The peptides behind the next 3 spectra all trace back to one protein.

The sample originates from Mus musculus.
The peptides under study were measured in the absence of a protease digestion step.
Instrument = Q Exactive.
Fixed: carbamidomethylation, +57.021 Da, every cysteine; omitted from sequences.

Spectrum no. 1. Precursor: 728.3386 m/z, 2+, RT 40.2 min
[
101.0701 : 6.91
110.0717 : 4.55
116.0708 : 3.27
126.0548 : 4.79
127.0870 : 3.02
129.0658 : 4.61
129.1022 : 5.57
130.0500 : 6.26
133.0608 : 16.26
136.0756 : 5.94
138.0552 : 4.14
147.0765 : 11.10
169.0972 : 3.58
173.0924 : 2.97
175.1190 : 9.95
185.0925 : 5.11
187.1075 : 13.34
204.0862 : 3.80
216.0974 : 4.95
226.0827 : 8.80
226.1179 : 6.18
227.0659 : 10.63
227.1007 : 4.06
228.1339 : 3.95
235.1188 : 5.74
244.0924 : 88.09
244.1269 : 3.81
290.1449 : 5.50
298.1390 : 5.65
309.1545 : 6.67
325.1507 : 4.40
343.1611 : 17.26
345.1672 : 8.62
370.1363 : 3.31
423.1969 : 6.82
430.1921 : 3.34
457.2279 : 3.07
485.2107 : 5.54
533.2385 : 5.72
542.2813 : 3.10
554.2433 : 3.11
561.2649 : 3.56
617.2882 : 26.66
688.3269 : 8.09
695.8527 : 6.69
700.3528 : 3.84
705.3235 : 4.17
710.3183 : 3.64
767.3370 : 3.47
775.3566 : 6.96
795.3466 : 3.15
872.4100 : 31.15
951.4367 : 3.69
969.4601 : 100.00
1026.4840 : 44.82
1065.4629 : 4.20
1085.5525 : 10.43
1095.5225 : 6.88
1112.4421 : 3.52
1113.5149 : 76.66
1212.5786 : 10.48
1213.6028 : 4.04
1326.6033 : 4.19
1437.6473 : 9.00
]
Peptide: DQVSGPPSAPTEDR - almost certain
Marked peaks: 175.1190 -> y1, 290.1449 -> y2, 617.2882 -> y5, 688.3269 -> y6, 775.3566 -> y7, 872.4100 -> y8, 969.4601 -> y9, 1026.4840 -> y10, 1113.5149 -> y11, 1212.5786 -> y12, 244.0924 -> b2, 343.1611 -> b3, 430.1921 -> b4, 226.0827 -> b2-H2O, 227.0659 -> b2-NH3, 325.1507 -> b3-H2O, 216.0974 -> a2, 169.0972 -> int AP, 185.0925 -> int PS, 187.1075 -> int VS, 226.1179 -> int VSG-H2O, 228.1339 -> int QV, 244.1269 -> int VSG, 101.0701 -> imm. Q

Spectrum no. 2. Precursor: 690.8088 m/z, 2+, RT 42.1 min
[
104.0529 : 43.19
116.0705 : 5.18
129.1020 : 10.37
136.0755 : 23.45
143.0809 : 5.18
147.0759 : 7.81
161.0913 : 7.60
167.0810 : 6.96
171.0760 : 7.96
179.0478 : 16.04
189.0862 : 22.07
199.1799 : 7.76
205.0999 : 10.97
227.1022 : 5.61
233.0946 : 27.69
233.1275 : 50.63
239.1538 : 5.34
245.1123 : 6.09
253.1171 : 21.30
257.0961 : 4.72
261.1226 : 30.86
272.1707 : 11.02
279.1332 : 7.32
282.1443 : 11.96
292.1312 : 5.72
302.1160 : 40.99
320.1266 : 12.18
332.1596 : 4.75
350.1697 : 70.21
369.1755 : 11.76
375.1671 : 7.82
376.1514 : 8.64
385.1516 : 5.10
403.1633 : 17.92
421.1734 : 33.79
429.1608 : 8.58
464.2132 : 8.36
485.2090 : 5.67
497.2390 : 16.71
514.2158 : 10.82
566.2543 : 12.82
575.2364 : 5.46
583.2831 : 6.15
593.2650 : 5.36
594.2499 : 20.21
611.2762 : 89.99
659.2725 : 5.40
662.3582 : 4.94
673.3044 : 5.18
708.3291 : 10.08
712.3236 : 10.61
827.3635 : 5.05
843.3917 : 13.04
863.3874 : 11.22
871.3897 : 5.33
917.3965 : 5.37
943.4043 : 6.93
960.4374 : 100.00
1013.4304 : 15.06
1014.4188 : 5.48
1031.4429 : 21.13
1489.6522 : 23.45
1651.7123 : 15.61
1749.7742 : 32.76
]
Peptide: STMTPPSSGANPYA - almost certain
Marked peaks: 253.1171 -> y2, 350.1697 -> y3, 464.2132 -> y4, 863.3874 -> y9, 960.4374 -> y10, 189.0862 -> b2, 320.1266 -> b3, 421.1734 -> b4, 917.3965 -> b10, 1031.4429 -> b11, 332.1596 -> y3-H2O, 943.4043 -> y10-NH3, 171.0760 -> b2-H2O, 302.1160 -> b3-H2O, 403.1633 -> b4-H2O, 1013.4304 -> b11-H2O, 1014.4188 -> b11-NH3, 161.0913 -> a2, 292.1312 -> a3, 205.0999 -> int TM-CO, 233.0946 -> int TM, 233.1275 -> int PY-CO, 261.1226 -> int PY, 282.1443 -> int PPS, 369.1755 -> int PPSS, 375.1671 -> int NPY, 104.0529 -> imm. M, 136.0755 -> imm. Y

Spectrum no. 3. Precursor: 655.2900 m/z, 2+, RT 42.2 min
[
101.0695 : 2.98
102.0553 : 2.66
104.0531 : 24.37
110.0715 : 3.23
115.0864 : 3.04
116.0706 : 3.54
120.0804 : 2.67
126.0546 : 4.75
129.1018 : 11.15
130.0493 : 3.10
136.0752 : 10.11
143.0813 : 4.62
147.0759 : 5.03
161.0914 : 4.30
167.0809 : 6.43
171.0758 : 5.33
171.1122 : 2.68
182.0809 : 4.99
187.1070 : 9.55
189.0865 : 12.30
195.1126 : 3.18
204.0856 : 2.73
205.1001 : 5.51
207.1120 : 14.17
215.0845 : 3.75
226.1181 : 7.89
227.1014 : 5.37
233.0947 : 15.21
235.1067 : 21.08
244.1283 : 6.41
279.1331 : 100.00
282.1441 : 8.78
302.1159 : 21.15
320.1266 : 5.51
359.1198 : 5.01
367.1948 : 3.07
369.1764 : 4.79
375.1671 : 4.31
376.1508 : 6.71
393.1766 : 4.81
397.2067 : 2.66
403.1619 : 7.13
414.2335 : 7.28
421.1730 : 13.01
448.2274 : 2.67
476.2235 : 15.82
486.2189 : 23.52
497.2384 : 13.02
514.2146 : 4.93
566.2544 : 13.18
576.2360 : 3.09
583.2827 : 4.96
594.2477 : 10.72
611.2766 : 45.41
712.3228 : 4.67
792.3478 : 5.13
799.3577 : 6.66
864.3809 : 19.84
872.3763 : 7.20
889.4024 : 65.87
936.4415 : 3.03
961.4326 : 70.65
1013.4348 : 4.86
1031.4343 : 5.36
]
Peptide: STMTPPSSGANPY - almost certain
Marked peaks: 182.0809 -> y1, 279.1331 -> y2, 393.1766 -> y3, 792.3478 -> y8, 889.4024 -> y9, 189.0865 -> b2, 320.1266 -> b3, 421.1730 -> b4, 1031.4343 -> b11, 375.1671 -> y3-H2O, 376.1508 -> y3-NH3, 872.3763 -> y9-NH3, 171.0758 -> b2-H2O, 302.1159 -> b3-H2O, 403.1619 -> b4-H2O, 1013.4348 -> b11-H2O, 161.0914 -> a2, 195.1126 -> int PP, 205.1001 -> int TM-CO, 215.0845 -> int TM-H2O, 233.0947 -> int TM, 282.1441 -> int PPS, 369.1764 -> int PPSS, 104.0531 -> imm. M, 136.0752 -> imm. Y

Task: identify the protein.
TFG protein (Tfg, Q9Z1A1).

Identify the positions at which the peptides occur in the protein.
DQVSGPPSAPTEDR (191-204), STMTPPSSGANPY (366-378), STMTPPSSGANPYA (366-379).

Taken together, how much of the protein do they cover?
28 of 397 residues, which is 7%.